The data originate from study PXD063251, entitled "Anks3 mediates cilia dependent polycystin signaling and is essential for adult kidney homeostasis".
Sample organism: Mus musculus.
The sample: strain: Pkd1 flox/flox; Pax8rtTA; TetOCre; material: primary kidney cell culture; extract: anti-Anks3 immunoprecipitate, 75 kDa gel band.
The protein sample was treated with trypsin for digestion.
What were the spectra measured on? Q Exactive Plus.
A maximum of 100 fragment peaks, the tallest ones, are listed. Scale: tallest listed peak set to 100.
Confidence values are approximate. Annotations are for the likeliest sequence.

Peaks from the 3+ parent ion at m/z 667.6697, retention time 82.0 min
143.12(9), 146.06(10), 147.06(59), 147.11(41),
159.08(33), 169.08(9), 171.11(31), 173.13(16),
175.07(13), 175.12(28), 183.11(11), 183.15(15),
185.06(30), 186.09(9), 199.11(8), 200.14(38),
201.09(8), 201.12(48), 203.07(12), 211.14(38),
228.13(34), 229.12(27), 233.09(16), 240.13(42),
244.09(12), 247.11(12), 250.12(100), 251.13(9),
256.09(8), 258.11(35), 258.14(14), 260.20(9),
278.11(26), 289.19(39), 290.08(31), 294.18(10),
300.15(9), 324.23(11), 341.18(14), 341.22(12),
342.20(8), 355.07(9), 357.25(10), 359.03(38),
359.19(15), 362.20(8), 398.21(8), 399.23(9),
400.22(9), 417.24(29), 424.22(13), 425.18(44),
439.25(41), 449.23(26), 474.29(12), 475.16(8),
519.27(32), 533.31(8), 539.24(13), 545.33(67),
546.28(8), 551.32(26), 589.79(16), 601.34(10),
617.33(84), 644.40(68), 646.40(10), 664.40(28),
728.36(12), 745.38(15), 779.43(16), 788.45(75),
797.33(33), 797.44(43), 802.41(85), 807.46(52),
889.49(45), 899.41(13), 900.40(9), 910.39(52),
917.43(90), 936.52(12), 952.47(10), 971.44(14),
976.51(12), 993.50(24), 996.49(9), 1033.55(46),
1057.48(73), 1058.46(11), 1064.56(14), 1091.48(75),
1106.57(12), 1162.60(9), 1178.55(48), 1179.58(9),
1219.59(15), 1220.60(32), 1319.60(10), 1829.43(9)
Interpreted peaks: 917.43 = y9; 802.41 = y8; 617.33 = y6; 1091.48 = y10; 201.12 = y2-NH3; 797.44 = b7; 240.13 = b2-H2O; 147.11 = y1; 439.25 = internal PLID; 289.19 = y3; 200.14 = y2-H2O; 417.24 = y4; 664.40 = b6-H2O; 551.32 = b5-H2O; 779.43 = b7-H2O; 745.38 = y7; 359.19 = b3; 341.18 = b3-H2O; 258.14 = b2; 899.41 = y9-H2O; 728.36 = b13²⁺; 324.23 = internal PLI; 1319.60 = y12; 900.40 = y9-NH3; 399.23 = b7²⁺; 400.22 = y4-NH3; 475.16 = internal C(pam)DGQ; 342.20 = internal LID; 546.28 = y5
Peptide: EKTPLIDLC(pam)DGQAEQAAK (90%)
Mods: propionamide on C9
Theoretical neutral mass: 1999.9885 Da
Mass error: -0.6 ppm
Cleavages seen: 13 of 17
Species: Mus musculus